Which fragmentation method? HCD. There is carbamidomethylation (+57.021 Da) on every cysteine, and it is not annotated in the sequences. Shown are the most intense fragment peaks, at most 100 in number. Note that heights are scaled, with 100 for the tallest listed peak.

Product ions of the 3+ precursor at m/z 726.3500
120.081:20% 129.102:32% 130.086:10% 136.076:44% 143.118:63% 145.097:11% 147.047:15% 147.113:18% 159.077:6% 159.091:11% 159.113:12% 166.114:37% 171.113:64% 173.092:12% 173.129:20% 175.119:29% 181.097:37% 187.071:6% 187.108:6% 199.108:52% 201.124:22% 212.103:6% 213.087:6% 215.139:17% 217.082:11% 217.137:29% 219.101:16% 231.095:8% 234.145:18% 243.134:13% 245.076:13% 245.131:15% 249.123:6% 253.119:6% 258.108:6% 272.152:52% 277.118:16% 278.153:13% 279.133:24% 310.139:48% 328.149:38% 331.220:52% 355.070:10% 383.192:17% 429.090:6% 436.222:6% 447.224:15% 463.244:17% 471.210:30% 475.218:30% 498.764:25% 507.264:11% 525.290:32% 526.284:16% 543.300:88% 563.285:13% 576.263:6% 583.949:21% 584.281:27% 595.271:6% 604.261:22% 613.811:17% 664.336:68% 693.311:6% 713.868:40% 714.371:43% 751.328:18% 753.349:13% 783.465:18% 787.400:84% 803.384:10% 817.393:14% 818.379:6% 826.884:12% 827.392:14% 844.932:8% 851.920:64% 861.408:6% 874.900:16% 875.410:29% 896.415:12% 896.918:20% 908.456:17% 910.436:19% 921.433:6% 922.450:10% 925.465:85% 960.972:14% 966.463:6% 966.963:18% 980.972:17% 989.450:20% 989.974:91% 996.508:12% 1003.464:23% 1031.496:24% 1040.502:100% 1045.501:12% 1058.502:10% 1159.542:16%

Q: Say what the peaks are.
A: 1040.502: y18++, 989.974: y17++, 543.300: y4, 925.465: y16++, 787.400: y14++, 664.336: y12++, 171.113: a2, 851.920: y15++, 272.152: y4++, 199.108: b2, 331.220: y2, 310.139: b3-H2O, 714.371: y13++ iso1, 713.868: y13++, 328.149: b3, 166.114: y2++, 181.097: b2-H2O, 525.290: y4-H2O, 475.218: b4, 175.119: y1, 498.764: y9++, 1031.496: y18-H2O++, 201.124: internal VT, 604.261: b5, 173.129: internal VT-CO, 120.081: imm(F), 751.328: b6, 980.972: y17-H2O++, 613.811: y11++, 463.244: y8++, 908.456: y8-NH3, 383.192: internal PAVD, 277.118: internal EF, 447.224: a4, 563.285: y10++, 231.095: internal TE, 249.123: internal EF-CO, 576.263: a5, 595.271: internal PAVDPD, 213.087: internal DP

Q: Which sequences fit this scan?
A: PTEFEFVTTEAPAVDPDRR (90%)

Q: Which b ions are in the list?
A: b2, b3, b4, b5 and b6.

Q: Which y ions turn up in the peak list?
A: y1, y2, y4, y8, y9, y10, y11, y12, y13, y14, y15, y16, y17 and y18.

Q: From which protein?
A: Glypican-6 (GPC6, Q9Y625), residues 507 to 525.